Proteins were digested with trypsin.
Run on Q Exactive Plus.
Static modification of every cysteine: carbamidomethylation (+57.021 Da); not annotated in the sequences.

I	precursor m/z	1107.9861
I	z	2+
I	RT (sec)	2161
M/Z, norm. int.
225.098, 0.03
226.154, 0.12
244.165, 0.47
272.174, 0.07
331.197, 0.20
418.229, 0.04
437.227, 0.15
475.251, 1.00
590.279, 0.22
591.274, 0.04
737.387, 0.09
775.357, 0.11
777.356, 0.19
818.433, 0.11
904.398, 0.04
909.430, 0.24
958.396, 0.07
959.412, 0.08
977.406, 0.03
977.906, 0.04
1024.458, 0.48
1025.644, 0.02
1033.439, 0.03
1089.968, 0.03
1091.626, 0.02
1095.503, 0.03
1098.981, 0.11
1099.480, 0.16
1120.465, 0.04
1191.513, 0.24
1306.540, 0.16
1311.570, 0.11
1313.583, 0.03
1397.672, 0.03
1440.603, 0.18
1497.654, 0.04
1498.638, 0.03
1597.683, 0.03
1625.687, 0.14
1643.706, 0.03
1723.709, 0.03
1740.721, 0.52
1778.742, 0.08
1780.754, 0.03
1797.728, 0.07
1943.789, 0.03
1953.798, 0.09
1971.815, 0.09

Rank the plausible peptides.
WLHSGRGDDASEEGQN[Deamidated]GSSPK (confidence 0.99)

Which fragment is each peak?
m/z 475.251: y(5)
m/z 1740.721: b(16)
m/z 1024.458: b(9)
m/z 244.165: y(2)
m/z 909.430: b(8)
m/z 1191.513: y(12)
m/z 590.279: y(6)
m/z 331.197: y(3)
m/z 1440.603: b(13)
m/z 1099.480: prec-NH3++
m/z 1306.540: y(13)
m/z 437.227: b(3)
m/z 1625.687: b(15)
m/z 226.154: y(2)-H2O
m/z 775.357: y(8)
m/z 1098.981: prec-H2O++
m/z 1311.570: b(12)
m/z 737.387: b(6)
m/z 1953.798: b(19)-H2O
m/z 1971.815: b(19)
m/z 1778.742: y(18)
m/z 958.396: y(19)++
m/z 272.174: a(2)
m/z 1797.728: b(17)
m/z 418.229: y(4)
m/z 904.398: y(9)
m/z 977.906: b(19)-NH3++
m/z 1120.465: y(11)
m/z 1033.439: y(10)
m/z 1723.709: b(16)-NH3
m/z 225.098: HS internal
m/z 1095.503: b(10)
m/z 977.406: b(19)-H2O++

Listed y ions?
y2, y3, y4, y5, y6, y8, y9, y10, y11, y12, y13, y18 and y19.

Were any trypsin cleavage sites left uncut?
Yes, 1; the enzyme did not cut after R6.

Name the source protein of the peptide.
Alpha-adducin (Add1, Q9QYC0), residues 447 to 467.

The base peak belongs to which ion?
Peak m/z 475.251 -> y(5): the last 5 residues (GSSPK), charge 1+.